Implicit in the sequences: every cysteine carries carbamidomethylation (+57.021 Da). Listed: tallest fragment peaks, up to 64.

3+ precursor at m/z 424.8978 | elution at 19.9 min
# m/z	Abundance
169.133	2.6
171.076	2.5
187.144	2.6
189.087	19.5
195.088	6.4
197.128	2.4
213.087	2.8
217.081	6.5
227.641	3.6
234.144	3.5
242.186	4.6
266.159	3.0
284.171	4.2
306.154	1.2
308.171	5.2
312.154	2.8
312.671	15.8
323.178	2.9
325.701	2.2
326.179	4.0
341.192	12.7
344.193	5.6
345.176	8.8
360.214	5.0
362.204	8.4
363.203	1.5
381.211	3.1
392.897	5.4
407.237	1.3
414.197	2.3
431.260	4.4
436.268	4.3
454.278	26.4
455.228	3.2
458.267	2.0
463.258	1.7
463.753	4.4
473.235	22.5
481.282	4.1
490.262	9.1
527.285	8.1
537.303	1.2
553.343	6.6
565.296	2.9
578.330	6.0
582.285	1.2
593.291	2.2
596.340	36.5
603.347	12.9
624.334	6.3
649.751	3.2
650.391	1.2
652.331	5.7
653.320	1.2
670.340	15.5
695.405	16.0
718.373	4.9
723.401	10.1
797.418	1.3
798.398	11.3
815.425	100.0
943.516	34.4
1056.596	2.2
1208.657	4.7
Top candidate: DTIKPDIQQSK 99%
Elemental formula: C54H93N15O20; Monoisotopic mass: 1271.6721 Da; Precursor mass error: -0.4 ppm; Intensity explained: 55%; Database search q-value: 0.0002; Source protein: Peroxiredoxin-1 (LOC113038621, A0A6P6IW66); Measured neutral mass: 1271.672 Da
Interpreted peaks: 234.144 [y2], 362.204 [y3], 490.262 [y4], 603.347 [y5], 718.373 [y6], 815.425 [y7], 943.516 [y8], 1056.596 [y9], 217.081 [b2], 458.267 [b4], 670.340 [b6], 344.193 [y3-H2O], 345.176 [y3-NH3], 473.235 [y4-NH3], 797.418 [y7-H2O], 798.398 [y7-NH3], 463.258 [y8-H2O++], 463.753 [y8-NH3++], 312.154 [b3-H2O], 537.303 [b5-H2O], 652.331 [b6-H2O], 653.320 [b6-NH3], 189.087 [a2], 213.087 [internal-PD], 242.186 [internal-IK], 582.285 [internal-PDIQQ]

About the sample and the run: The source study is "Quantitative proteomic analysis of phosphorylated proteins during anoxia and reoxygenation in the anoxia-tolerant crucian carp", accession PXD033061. The sample was sourced from Carassius carassius. Conditions of this sample: material: brain; extract: phosphopeptides (TiO2 enrichment). The digest was prepared with trypsin. Instrument used: Q Exactive.